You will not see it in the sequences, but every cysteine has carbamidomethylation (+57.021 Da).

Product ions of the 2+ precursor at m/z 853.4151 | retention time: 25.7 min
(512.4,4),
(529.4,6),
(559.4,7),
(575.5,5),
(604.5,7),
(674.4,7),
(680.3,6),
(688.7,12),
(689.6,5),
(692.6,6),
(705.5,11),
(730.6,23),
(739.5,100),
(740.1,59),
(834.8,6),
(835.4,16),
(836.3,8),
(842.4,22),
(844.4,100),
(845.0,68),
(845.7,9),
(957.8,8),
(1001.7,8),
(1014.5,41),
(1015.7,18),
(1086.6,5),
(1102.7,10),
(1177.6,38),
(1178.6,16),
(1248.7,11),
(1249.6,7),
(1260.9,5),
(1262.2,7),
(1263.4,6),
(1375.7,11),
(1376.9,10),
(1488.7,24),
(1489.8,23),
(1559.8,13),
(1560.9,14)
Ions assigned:
ion	m/z
b5-NH3+	512.4
b5+	529.4
y5+	604.5
b6-H2O+	674.4
b6+	692.6
y6+	705.5
y13-H2O++	730.6
y13++	739.5
y7+	842.4
parent-H2O++	844.4
y8+	957.8
b9+	1001.7
y9+	1014.5
b10+	1102.7
y10+	1177.6
y10+ iso1	1178.6
y11+	1248.7
y11+ iso1	1249.6
b12+	1375.7
b13+	1488.7
b13+ iso1	1489.8
b14+	1559.8
b14+ iso1	1560.9
Hits:
1) LDTQAYGDHTCIIAK | secure, 99%
Modified residues: only the fixed ones | Chemical formula: C73H116N20O25S | Monoisotopic mass: 1704.8141 Da | Share of listed intensity explained: 67% | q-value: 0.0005 | Precursor neutral mass: 1704.816 Da

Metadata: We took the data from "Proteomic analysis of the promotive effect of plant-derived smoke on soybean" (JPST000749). Conditions of this sample: organism: Glycine max (soybean). The digestion used trypsin. Which instrument? LTQ Orbitrap. Fragment m/z values are accurate only to about 0.5.